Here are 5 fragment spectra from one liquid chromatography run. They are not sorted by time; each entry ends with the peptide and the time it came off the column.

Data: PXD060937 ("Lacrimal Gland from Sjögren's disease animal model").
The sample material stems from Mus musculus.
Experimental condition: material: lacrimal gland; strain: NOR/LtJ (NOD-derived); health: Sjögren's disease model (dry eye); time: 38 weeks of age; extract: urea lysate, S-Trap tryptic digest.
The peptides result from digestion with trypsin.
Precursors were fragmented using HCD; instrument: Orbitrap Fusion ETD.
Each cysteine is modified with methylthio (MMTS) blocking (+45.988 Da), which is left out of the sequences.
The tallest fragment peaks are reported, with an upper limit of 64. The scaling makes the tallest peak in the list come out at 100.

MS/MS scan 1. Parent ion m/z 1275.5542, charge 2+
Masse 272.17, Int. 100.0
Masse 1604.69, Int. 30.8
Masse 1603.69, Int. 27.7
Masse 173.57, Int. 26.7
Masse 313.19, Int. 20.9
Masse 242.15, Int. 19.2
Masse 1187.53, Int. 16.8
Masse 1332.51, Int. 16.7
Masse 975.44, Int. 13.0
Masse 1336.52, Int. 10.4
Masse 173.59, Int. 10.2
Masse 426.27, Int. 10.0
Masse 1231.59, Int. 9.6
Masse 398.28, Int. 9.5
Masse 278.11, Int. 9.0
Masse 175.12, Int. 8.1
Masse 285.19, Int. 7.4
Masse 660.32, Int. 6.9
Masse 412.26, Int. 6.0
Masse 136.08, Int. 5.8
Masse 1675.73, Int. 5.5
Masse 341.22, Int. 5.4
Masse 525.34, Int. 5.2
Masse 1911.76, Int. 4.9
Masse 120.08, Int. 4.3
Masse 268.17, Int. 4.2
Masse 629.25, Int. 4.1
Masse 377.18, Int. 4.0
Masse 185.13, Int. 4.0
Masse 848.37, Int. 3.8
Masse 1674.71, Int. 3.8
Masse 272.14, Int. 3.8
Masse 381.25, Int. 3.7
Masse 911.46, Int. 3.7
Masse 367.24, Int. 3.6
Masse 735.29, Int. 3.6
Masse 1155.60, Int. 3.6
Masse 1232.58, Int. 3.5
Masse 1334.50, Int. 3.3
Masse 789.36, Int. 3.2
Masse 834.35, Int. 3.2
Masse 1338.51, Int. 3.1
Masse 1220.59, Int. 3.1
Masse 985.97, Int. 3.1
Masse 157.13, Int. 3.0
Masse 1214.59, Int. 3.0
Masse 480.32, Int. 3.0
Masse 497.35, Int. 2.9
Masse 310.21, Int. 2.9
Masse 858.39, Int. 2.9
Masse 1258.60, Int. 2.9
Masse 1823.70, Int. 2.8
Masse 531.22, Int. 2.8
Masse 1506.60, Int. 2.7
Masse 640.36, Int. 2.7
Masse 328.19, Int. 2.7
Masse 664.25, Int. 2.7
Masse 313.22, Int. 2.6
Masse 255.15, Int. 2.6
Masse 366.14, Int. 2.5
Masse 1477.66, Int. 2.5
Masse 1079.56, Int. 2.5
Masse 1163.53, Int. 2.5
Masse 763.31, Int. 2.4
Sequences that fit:
- ALGALVDSCAPGLCPDWESWDPR: confident
Peak assignments:
Masse 272.17, Int. 100.0 (y2)
Masse 1604.69, Int. 30.8 (y13 isotope)
Masse 1603.69, Int. 27.7 (y13)
Masse 173.57, Int. 26.7 (none)
Masse 313.19, Int. 20.9 (b4)
Masse 242.15, Int. 19.2 (b3)
Masse 1187.53, Int. 16.8 (y9)
Masse 1332.51, Int. 16.7 (none)
Masse 975.44, Int. 13.0 (y7)
Masse 1336.52, Int. 10.4 (y10)
Masse 173.59, Int. 10.2 (none)
Masse 426.27, Int. 10.0 (b5)
Masse 1231.59, Int. 9.6 (none)
Masse 398.28, Int. 9.5 (a5)
Masse 278.11, Int. 9.0 (none)
Masse 175.12, Int. 8.1 (y1)
Masse 285.19, Int. 7.4 (a4)
Masse 660.32, Int. 6.9 (y5)
Masse 412.26, Int. 6.0 (none)
Masse 136.08, Int. 5.8 (none)
Masse 1675.73, Int. 5.5 (y14 isotope)
Masse 341.22, Int. 5.4 (internal GALV)
Masse 525.34, Int. 5.2 (b6)
Masse 1911.76, Int. 4.9 (none)
Masse 120.08, Int. 4.3 (none)
Masse 268.17, Int. 4.2 (internal PGL)
Masse 629.25, Int. 4.1 (internal PGLCPD)
Masse 377.18, Int. 4.0 (none)
Masse 185.13, Int. 4.0 (b2)
Masse 848.37, Int. 3.8 (none)
Masse 1674.71, Int. 3.8 (y14)
Masse 272.14, Int. 3.8 (none)
Masse 381.25, Int. 3.7 (none)
Masse 911.46, Int. 3.7 (none)
Masse 367.24, Int. 3.6 (none)
Masse 735.29, Int. 3.6 (none)
Masse 1155.60, Int. 3.6 (none)
Masse 1232.58, Int. 3.5 (none)
Masse 1334.50, Int. 3.3 (none)
Masse 789.36, Int. 3.2 (y6)
Masse 834.35, Int. 3.2 (none)
Masse 1338.51, Int. 3.1 (none)
Masse 1220.59, Int. 3.1 (none)
Masse 985.97, Int. 3.1 (none)
Masse 157.13, Int. 3.0 (a2)
Masse 1214.59, Int. 3.0 (b13)
Masse 480.32, Int. 3.0 (none)
Masse 497.35, Int. 2.9 (a6)
Masse 310.21, Int. 2.9 (none)
Masse 858.39, Int. 2.9 (b9-18)
Masse 1258.60, Int. 2.9 (none)
Masse 1823.70, Int. 2.8 (y15)
Masse 531.22, Int. 2.8 (none)
Masse 1506.60, Int. 2.7 (y12)
Masse 640.36, Int. 2.7 (b7)
Masse 328.19, Int. 2.7 (internal LVD)
Masse 664.25, Int. 2.7 (none)
Masse 313.22, Int. 2.6 (none)
Masse 255.15, Int. 2.6 (y2-17)
Masse 366.14, Int. 2.5 (none)
Masse 1477.66, Int. 2.5 (none)
Masse 1079.56, Int. 2.5 (none)
Masse 1163.53, Int. 2.5 (none)
Masse 763.31, Int. 2.4 (none)
Recorded at 103.8 min

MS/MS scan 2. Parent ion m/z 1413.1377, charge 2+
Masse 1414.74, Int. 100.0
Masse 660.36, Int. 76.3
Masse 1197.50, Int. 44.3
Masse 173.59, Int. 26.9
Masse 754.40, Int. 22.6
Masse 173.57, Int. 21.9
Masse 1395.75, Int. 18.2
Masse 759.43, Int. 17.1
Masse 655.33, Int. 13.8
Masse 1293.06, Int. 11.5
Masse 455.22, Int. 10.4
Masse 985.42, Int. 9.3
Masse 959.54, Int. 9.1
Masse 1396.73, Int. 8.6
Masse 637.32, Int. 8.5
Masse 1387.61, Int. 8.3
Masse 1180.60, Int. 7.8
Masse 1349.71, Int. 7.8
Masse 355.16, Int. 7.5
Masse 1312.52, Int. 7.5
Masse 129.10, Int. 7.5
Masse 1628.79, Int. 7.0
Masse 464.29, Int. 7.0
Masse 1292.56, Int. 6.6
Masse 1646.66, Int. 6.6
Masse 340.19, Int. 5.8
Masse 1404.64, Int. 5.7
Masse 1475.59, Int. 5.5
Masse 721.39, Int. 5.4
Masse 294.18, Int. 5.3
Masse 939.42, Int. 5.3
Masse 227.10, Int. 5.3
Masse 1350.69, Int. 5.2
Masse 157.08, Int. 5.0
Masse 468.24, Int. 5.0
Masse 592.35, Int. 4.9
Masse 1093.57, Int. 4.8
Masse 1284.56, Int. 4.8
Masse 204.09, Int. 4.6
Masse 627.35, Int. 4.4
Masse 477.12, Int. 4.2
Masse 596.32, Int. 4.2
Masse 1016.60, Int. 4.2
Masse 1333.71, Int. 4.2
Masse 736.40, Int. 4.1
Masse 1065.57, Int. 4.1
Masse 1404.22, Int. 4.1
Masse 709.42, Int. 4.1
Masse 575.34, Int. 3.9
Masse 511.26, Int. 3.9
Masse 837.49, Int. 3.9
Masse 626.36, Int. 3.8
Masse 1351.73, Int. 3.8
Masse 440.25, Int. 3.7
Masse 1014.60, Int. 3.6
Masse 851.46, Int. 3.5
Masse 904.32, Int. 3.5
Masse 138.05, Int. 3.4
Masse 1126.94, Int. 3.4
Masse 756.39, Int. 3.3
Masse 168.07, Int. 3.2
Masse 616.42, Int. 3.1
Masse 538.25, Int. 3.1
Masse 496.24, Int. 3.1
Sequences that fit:
- IKPEGAIQNNDGLYDPDCDEQGLFK: confident
Peak assignments:
Masse 1414.74, Int. 100.0 (none)
Masse 660.36, Int. 76.3 (none)
Masse 1197.50, Int. 44.3 (y10)
Masse 173.59, Int. 26.9 (none)
Masse 754.40, Int. 22.6 (none)
Masse 173.57, Int. 21.9 (none)
Masse 1395.75, Int. 18.2 (none)
Masse 759.43, Int. 17.1 (none)
Masse 655.33, Int. 13.8 (none)
Masse 1293.06, Int. 11.5 (y23^2+ isotope)
Masse 455.22, Int. 10.4 (none)
Masse 985.42, Int. 9.3 (y8)
Masse 959.54, Int. 9.1 (none)
Masse 1396.73, Int. 8.6 (none)
Masse 637.32, Int. 8.5 (none)
Masse 1387.61, Int. 8.3 (none)
Masse 1180.60, Int. 7.8 (b11)
Masse 1349.71, Int. 7.8 (none)
Masse 355.16, Int. 7.5 (internal PEGA)
Masse 1312.52, Int. 7.5 (y11)
Masse 129.10, Int. 7.5 (y1-18)
Masse 1628.79, Int. 7.0 (b15)
Masse 464.29, Int. 7.0 (y4)
Masse 1292.56, Int. 6.6 (y23^2+)
Masse 1646.66, Int. 6.6 (none)
Masse 340.19, Int. 5.8 (none)
Masse 1404.64, Int. 5.7 (precursor-17^2+)
Masse 1475.59, Int. 5.5 (y12)
Masse 721.39, Int. 5.4 (y6)
Masse 294.18, Int. 5.3 (y2)
Masse 939.42, Int. 5.3 (none)
Masse 227.10, Int. 5.3 (none)
Masse 1350.69, Int. 5.2 (b13)
Masse 157.08, Int. 5.0 (none)
Masse 468.24, Int. 5.0 (none)
Masse 592.35, Int. 4.9 (y5)
Masse 1093.57, Int. 4.8 (none)
Masse 1284.56, Int. 4.8 (none)
Masse 204.09, Int. 4.6 (none)
Masse 627.35, Int. 4.4 (none)
Masse 477.12, Int. 4.2 (internal DPDC)
Masse 596.32, Int. 4.2 (none)
Masse 1016.60, Int. 4.2 (none)
Masse 1333.71, Int. 4.2 (none)
Masse 736.40, Int. 4.1 (none)
Masse 1065.57, Int. 4.1 (b10)
Masse 1404.22, Int. 4.1 (none)
Masse 709.42, Int. 4.1 (b7)
Masse 575.34, Int. 3.9 (none)
Masse 511.26, Int. 3.9 (none)
Masse 837.49, Int. 3.9 (b8)
Masse 626.36, Int. 3.8 (none)
Masse 1351.73, Int. 3.8 (none)
Masse 440.25, Int. 3.7 (none)
Masse 1014.60, Int. 3.6 (none)
Masse 851.46, Int. 3.5 (none)
Masse 904.32, Int. 3.5 (none)
Masse 138.05, Int. 3.4 (none)
Masse 1126.94, Int. 3.4 (none)
Masse 756.39, Int. 3.3 (none)
Masse 168.07, Int. 3.2 (none)
Masse 616.42, Int. 3.1 (none)
Masse 538.25, Int. 3.1 (none)
Masse 496.24, Int. 3.1 (none)
Recorded at 67.9 min

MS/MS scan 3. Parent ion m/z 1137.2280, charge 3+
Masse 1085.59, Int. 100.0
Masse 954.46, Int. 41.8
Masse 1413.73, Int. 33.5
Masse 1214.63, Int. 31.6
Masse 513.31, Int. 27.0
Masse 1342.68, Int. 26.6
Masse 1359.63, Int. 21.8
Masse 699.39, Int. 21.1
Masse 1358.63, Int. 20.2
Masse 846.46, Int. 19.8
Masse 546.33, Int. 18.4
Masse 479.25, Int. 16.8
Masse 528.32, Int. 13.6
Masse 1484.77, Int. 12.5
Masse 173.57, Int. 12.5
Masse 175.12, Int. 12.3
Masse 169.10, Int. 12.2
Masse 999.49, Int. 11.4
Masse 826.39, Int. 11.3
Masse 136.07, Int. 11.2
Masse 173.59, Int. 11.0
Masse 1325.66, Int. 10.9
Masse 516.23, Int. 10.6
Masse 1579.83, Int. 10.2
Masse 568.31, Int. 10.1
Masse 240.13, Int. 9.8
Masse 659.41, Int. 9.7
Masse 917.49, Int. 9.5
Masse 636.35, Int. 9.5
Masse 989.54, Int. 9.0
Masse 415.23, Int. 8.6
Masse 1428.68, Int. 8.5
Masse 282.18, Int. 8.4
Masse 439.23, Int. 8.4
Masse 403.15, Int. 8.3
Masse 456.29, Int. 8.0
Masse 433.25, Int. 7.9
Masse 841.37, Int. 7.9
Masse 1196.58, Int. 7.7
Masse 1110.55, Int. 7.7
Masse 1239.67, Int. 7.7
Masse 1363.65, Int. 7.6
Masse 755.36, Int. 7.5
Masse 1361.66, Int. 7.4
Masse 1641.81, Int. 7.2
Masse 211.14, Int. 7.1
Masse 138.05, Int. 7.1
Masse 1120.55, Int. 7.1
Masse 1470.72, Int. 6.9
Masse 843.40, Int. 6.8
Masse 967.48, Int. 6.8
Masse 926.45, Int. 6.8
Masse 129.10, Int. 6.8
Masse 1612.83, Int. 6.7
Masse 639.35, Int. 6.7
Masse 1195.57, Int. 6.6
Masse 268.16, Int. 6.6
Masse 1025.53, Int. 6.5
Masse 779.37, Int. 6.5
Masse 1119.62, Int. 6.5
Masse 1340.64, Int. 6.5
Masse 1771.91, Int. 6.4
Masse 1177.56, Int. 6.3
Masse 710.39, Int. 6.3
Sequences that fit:
- LPGCVPAAAQPGSYPALSAQAAQEPAAFWGPLAR: confident
Peak assignments:
Masse 1085.59, Int. 100.0 (y10)
Masse 954.46, Int. 41.8 (b10)
Masse 1413.73, Int. 33.5 (y13)
Masse 1214.63, Int. 31.6 (y11)
Masse 513.31, Int. 27.0 (y5)
Masse 1342.68, Int. 26.6 (y12)
Masse 1359.63, Int. 21.8 (b14 isotope)
Masse 699.39, Int. 21.1 (y6)
Masse 1358.63, Int. 20.2 (b14)
Masse 846.46, Int. 19.8 (y7)
Masse 546.33, Int. 18.4 (none)
Masse 479.25, Int. 16.8 (none)
Masse 528.32, Int. 13.6 (none)
Masse 1484.77, Int. 12.5 (y14)
Masse 173.57, Int. 12.5 (none)
Masse 175.12, Int. 12.3 (y1)
Masse 169.10, Int. 12.2 (internal PA)
Masse 999.49, Int. 11.4 (none)
Masse 826.39, Int. 11.3 (b9)
Masse 136.07, Int. 11.2 (imm Y)
Masse 173.59, Int. 11.0 (none)
Masse 1325.66, Int. 10.9 (y12-17)
Masse 516.23, Int. 10.6 (b5)
Masse 1579.83, Int. 10.2 (none)
Masse 568.31, Int. 10.1 (internal PALSAQ)
Masse 240.13, Int. 9.8 (internal PAA)
Masse 659.41, Int. 9.7 (none)
Masse 917.49, Int. 9.5 (y8)
Masse 636.35, Int. 9.5 (none)
Masse 989.54, Int. 9.0 (none)
Masse 415.23, Int. 8.6 (none)
Masse 1428.68, Int. 8.5 (none)
Masse 282.18, Int. 8.4 (internal PAL)
Masse 439.23, Int. 8.4 (internal PAAAQ)
Masse 403.15, Int. 8.3 (internal PGCV)
Masse 456.29, Int. 8.0 (y4)
Masse 433.25, Int. 7.9 (none)
Masse 841.37, Int. 7.9 (none)
Masse 1196.58, Int. 7.7 (b13 isotope)
Masse 1110.55, Int. 7.7 (none)
Masse 1239.67, Int. 7.7 (none)
Masse 1363.65, Int. 7.6 (none)
Masse 755.36, Int. 7.5 (b8)
Masse 1361.66, Int. 7.4 (none)
Masse 1641.81, Int. 7.2 (none)
Masse 211.14, Int. 7.1 (b2)
Masse 138.05, Int. 7.1 (none)
Masse 1120.55, Int. 7.1 (none)
Masse 1470.72, Int. 6.9 (none)
Masse 843.40, Int. 6.8 (none)
Masse 967.48, Int. 6.8 (none)
Masse 926.45, Int. 6.8 (none)
Masse 129.10, Int. 6.8 (none)
Masse 1612.83, Int. 6.7 (y15)
Masse 639.35, Int. 6.7 (none)
Masse 1195.57, Int. 6.6 (b13)
Masse 268.16, Int. 6.6 (b3)
Masse 1025.53, Int. 6.5 (none)
Masse 779.37, Int. 6.5 (none)
Masse 1119.62, Int. 6.5 (none)
Masse 1340.64, Int. 6.5 (none)
Masse 1771.91, Int. 6.4 (none)
Masse 1177.56, Int. 6.3 (b13-18)
Masse 710.39, Int. 6.3 (none)
Recorded at 91.6 min

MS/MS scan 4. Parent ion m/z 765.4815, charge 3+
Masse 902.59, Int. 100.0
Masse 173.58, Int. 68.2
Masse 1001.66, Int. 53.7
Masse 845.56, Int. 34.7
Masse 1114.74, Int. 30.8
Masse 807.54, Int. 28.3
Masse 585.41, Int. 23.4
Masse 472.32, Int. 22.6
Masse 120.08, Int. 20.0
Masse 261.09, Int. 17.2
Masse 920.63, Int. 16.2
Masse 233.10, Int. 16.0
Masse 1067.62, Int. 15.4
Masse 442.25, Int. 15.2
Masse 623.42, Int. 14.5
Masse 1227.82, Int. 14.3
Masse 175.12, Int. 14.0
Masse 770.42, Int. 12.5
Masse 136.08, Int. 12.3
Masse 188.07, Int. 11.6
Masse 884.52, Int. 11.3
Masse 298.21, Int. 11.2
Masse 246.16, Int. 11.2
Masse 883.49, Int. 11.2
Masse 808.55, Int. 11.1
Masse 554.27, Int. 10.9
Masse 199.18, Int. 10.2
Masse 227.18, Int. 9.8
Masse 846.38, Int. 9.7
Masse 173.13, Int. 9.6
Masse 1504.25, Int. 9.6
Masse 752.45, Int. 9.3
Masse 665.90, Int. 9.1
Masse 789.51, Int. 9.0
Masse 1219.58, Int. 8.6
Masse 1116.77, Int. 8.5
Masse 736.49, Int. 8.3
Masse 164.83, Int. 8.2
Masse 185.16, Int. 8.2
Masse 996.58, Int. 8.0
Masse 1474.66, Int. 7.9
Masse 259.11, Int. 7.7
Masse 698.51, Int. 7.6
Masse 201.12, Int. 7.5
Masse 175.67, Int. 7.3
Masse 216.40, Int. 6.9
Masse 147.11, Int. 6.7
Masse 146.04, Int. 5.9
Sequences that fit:
- MEPSVLLLLALLVGFLLLLAR: confident
Peak assignments:
Masse 902.59, Int. 100.0 (y8)
Masse 173.58, Int. 68.2 (none)
Masse 1001.66, Int. 53.7 (y9)
Masse 845.56, Int. 34.7 (y7)
Masse 1114.74, Int. 30.8 (y10)
Masse 807.54, Int. 28.3 (none)
Masse 585.41, Int. 23.4 (y5)
Masse 472.32, Int. 22.6 (y4)
Masse 120.08, Int. 20.0 (imm F)
Masse 261.09, Int. 17.2 (b2)
Masse 920.63, Int. 16.2 (none)
Masse 233.10, Int. 16.0 (a2)
Masse 1067.62, Int. 15.4 (b10)
Masse 442.25, Int. 15.2 (none)
Masse 623.42, Int. 14.5 (none)
Masse 1227.82, Int. 14.3 (y11)
Masse 175.12, Int. 14.0 (y1)
Masse 770.42, Int. 12.5 (b7)
Masse 136.08, Int. 12.3 (none)
Masse 188.07, Int. 11.6 (none)
Masse 884.52, Int. 11.3 (none)
Masse 298.21, Int. 11.2 (internal LLA)
Masse 246.16, Int. 11.2 (y2)
Masse 883.49, Int. 11.2 (b8)
Masse 808.55, Int. 11.1 (none)
Masse 554.27, Int. 10.9 (none)
Masse 199.18, Int. 10.2 (internal LL-28)
Masse 227.18, Int. 9.8 (internal LL)
Masse 846.38, Int. 9.7 (none)
Masse 173.13, Int. 9.6 (none)
Masse 1504.25, Int. 9.6 (none)
Masse 752.45, Int. 9.3 (none)
Masse 665.90, Int. 9.1 (none)
Masse 789.51, Int. 9.0 (none)
Masse 1219.58, Int. 8.6 (none)
Masse 1116.77, Int. 8.5 (none)
Masse 736.49, Int. 8.3 (none)
Masse 164.83, Int. 8.2 (none)
Masse 185.16, Int. 8.2 (none)
Masse 996.58, Int. 8.0 (b9)
Masse 1474.66, Int. 7.9 (none)
Masse 259.11, Int. 7.7 (none)
Masse 698.51, Int. 7.6 (none)
Masse 201.12, Int. 7.5 (none)
Masse 175.67, Int. 7.3 (none)
Masse 216.40, Int. 6.9 (none)
Masse 147.11, Int. 6.7 (none)
Masse 146.04, Int. 5.9 (none)
Recorded at 137.8 min

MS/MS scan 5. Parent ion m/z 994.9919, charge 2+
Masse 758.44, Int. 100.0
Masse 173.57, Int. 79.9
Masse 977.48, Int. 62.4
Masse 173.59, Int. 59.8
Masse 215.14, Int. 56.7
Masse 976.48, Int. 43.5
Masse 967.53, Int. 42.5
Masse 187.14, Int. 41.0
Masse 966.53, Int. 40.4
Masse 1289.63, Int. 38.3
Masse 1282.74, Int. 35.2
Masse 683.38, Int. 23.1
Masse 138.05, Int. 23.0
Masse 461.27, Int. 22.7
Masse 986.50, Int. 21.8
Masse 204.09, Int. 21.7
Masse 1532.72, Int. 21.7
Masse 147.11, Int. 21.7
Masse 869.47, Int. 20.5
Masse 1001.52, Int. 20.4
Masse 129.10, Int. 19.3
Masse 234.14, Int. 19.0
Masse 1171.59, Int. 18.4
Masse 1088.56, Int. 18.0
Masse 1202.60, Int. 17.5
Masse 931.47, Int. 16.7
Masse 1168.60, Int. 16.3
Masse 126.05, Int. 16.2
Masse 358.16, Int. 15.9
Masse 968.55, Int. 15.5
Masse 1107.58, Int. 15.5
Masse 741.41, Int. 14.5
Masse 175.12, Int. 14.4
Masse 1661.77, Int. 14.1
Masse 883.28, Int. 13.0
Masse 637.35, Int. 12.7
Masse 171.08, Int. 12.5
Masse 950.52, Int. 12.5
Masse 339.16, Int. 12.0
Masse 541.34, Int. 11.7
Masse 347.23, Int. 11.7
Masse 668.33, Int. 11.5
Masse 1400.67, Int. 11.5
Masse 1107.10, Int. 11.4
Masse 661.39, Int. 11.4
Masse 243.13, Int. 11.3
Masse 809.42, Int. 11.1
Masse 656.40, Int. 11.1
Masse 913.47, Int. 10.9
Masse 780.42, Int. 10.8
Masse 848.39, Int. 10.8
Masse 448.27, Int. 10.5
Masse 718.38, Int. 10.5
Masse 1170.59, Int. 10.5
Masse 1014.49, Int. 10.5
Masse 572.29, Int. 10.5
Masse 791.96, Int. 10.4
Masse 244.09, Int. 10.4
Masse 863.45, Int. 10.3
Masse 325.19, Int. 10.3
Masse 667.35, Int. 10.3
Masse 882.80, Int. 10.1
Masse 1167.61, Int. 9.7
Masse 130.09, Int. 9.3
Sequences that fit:
- TLLEDQSNSDQPSLNLSK: confident
Peak assignments:
Masse 758.44, Int. 100.0 (y7)
Masse 173.57, Int. 79.9 (none)
Masse 977.48, Int. 62.4 (none)
Masse 173.59, Int. 59.8 (none)
Masse 215.14, Int. 56.7 (b2)
Masse 976.48, Int. 43.5 (none)
Masse 967.53, Int. 42.5 (none)
Masse 187.14, Int. 41.0 (a2)
Masse 966.53, Int. 40.4 (none)
Masse 1289.63, Int. 38.3 (y12)
Masse 1282.74, Int. 35.2 (none)
Masse 683.38, Int. 23.1 (none)
Masse 138.05, Int. 23.0 (none)
Masse 461.27, Int. 22.7 (y4)
Masse 986.50, Int. 21.8 (none)
Masse 204.09, Int. 21.7 (none)
Masse 1532.72, Int. 21.7 (y14)
Masse 147.11, Int. 21.7 (y1)
Masse 869.47, Int. 20.5 (y8-17)
Masse 1001.52, Int. 20.4 (y9)
Masse 129.10, Int. 19.3 (y1-18)
Masse 234.14, Int. 19.0 (y2)
Masse 1171.59, Int. 18.4 (none)
Masse 1088.56, Int. 18.0 (y10)
Masse 1202.60, Int. 17.5 (y11)
Masse 931.47, Int. 16.7 (none)
Masse 1168.60, Int. 16.3 (none)
Masse 126.05, Int. 16.2 (none)
Masse 358.16, Int. 15.9 (internal LED)
Masse 968.55, Int. 15.5 (none)
Masse 1107.58, Int. 15.5 (none)
Masse 741.41, Int. 14.5 (y7-17)
Masse 175.12, Int. 14.4 (none)
Masse 1661.77, Int. 14.1 (y15)
Masse 883.28, Int. 13.0 (none)
Masse 637.35, Int. 12.7 (none)
Masse 171.08, Int. 12.5 (none)
Masse 950.52, Int. 12.5 (none)
Masse 339.16, Int. 12.0 (none)
Masse 541.34, Int. 11.7 (none)
Masse 347.23, Int. 11.7 (y3)
Masse 668.33, Int. 11.5 (none)
Masse 1400.67, Int. 11.5 (y13-17)
Masse 1107.10, Int. 11.4 (none)
Masse 661.39, Int. 11.4 (y6)
Masse 243.13, Int. 11.3 (none)
Masse 809.42, Int. 11.1 (none)
Masse 656.40, Int. 11.1 (none)
Masse 913.47, Int. 10.9 (none)
Masse 780.42, Int. 10.8 (none)
Masse 848.39, Int. 10.8 (none)
Masse 448.27, Int. 10.5 (none)
Masse 718.38, Int. 10.5 (none)
Masse 1170.59, Int. 10.5 (none)
Masse 1014.49, Int. 10.5 (none)
Masse 572.29, Int. 10.5 (b5)
Masse 791.96, Int. 10.4 (none)
Masse 244.09, Int. 10.4 (none)
Masse 863.45, Int. 10.3 (none)
Masse 325.19, Int. 10.3 (none)
Masse 667.35, Int. 10.3 (none)
Masse 882.80, Int. 10.1 (none)
Masse 1167.61, Int. 9.7 (none)
Masse 130.09, Int. 9.3 (y1-17)
Recorded at 55.3 min